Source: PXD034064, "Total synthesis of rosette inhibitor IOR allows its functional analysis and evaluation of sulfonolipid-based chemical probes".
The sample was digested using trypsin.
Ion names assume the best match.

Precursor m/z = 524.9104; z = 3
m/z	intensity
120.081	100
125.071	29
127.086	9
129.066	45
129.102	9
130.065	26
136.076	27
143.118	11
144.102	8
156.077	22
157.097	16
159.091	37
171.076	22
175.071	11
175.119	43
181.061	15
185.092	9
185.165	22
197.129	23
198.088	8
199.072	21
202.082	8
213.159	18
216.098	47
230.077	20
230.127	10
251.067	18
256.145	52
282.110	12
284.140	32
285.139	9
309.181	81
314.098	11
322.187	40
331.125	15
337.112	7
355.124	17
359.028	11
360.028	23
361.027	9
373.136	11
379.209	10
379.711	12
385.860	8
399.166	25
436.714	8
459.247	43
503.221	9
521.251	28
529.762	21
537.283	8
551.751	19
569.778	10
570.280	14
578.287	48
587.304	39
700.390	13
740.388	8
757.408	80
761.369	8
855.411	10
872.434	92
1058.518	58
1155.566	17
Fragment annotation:
mz,ion
120.081,immonium F
157.097,int. SP-28
159.091,immonium W
175.119,y1
185.092,int. SP
198.088,b2-18
199.072,b2-17
202.082,int. ND-28
216.098,b2
230.077,int. ND
230.127,y3(2+)
256.145,int. PW-28
284.140,int. PW
314.098,b3-17
322.187,y2
331.125,b3
379.209,y6(2+)
399.166,int. PWD
459.247,y3
521.251,y8-17(2+)
529.762,y8(2+)
569.778,y9-17(2+)
570.280,y4-17
578.287,y9(2+)
587.304,y4
700.390,y5
740.388,y6-17
757.408,y6
855.411,y7-17
872.434,y7
1058.518,y8
1155.566,y9
Rank 1: TNDSPWDGLQHFR [99%]
PTMs: none | Monoisotopic mass: 1571.7117 Da | Mass error: -1.5 ppm | Backbone bonds with an ion: 11 of 12 | Protein match: 3-methylcrotonyl CoA carboxylase (PTSG_07327, F2UJ36) | Position in protein: 439-451 | Taxon: Salpingoeca rosetta | Stretches of unproven order: T1-N2